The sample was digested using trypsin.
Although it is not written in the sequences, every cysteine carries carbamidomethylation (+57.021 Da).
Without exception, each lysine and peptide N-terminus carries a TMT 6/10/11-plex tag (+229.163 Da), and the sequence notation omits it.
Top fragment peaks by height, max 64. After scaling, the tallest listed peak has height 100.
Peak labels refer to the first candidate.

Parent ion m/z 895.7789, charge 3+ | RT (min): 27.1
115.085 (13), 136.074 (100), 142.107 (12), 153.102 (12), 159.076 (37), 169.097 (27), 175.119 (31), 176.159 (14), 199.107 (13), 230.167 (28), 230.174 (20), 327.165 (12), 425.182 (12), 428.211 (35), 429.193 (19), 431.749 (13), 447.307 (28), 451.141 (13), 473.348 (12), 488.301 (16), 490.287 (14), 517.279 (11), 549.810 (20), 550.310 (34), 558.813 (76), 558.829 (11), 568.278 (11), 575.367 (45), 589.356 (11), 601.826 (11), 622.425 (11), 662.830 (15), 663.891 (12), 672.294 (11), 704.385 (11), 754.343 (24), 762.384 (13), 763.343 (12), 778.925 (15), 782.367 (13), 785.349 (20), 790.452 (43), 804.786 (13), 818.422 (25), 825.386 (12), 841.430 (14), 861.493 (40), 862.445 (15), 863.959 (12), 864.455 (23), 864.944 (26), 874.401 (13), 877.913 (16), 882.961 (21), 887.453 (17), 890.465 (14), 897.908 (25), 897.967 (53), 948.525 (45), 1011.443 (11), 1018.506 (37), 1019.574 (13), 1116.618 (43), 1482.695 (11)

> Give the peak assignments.
136.074 = Imm-Y | 159.076 = int. GT | 169.097 = int. PA | 199.107 = int. TP | 230.167 = tag ion | 327.165 = int. GTPA | 447.307 = y2 | 451.141 = int. YDDG | 490.287 = b2 | 549.810 = y9-H2O++ | 558.813 = y9++ | 575.367 = y3 | 589.356 = b3 | 704.385 = b4 | 790.452 = y5 | 818.422 = b6 | 825.386 = y14-H2O++ | 861.493 = y6 | 948.525 = y7 | 1018.506 = b8 | 1019.574 = y8 | 1116.618 = y9

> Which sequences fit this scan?
M(+15.99)LVDGGAEYDDGTPASASQQAK, 99%

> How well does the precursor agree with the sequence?
Error +5.3 ppm vs. calculated m/z 895.7741.

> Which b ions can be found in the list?
b2, b3, b4, b6 and b8.

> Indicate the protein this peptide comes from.
Cytochrome c domain-containing protein (HaLaN_16082, A0A699ZJM0, Haematococcus lacustris), residues 273 to 294; it is shared, with other genes numbering 1.

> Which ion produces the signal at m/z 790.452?
m/z 790.452 is due to y5, that is, the last 5 residues (SQQAK), charge 1+.